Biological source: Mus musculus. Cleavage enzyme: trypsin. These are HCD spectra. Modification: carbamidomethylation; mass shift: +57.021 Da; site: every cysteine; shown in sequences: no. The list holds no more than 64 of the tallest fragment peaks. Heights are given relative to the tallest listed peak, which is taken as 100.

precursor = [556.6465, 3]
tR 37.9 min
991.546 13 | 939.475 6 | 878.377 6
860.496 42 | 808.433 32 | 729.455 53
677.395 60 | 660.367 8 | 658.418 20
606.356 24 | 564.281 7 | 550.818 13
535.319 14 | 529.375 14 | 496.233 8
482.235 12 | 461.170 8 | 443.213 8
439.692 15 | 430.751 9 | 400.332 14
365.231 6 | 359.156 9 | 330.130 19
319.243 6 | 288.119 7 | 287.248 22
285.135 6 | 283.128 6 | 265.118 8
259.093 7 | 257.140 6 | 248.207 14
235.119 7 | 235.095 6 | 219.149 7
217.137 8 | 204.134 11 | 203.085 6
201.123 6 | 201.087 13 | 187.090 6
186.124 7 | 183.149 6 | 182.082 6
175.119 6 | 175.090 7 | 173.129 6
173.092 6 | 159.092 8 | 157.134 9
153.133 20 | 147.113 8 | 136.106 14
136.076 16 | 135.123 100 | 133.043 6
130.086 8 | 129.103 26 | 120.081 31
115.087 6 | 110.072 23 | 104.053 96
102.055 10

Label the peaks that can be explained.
{"102.055": "Imm-E", "104.053": "Imm-M", "135.123": "y1-H2O", "136.106": "y1-NH3", "153.133": "y1", "173.092": "AE-CO internal", "175.090": "AM-CO internal", "201.087": "AE internal", "203.085": "AM internal", "248.207": "LK[Label:13C(6)] internal", "259.093": "EE internal", "287.248": "y2", "288.119": "TDA internal", "319.243": "b3", "330.130": "AEE internal", "359.156": "TDAA internal", "365.231": "y6²⁺", "400.332": "y3", "430.751": "y7²⁺", "443.213": "AEEL internal", "461.170": "MAEE internal", "529.375": "y4", "535.319": "b5", "606.356": "b6", "658.418": "y5", "660.367": "b7-NH3", "677.395": "b7", "729.455": "y6", "808.433": "b8", "860.496": "y7", "939.475": "b9"}

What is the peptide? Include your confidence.
K[Label:13C(6)]AITDAAMMAEELK[Label:13C(6)]K[Label:13C(6)] [0.99]

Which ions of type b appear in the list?
b3, b5, b6, b7, b8 and b9.

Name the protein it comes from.
Myosin-2 (Myh2, G3UW82), residues 1764 to 1778 (other genes whose proteins hold it: 8).

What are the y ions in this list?
y1, y2, y3, y4, y5, y6 and y7.

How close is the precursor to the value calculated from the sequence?
A theoretical m/z of 556.6450 puts the error at +2.7 ppm.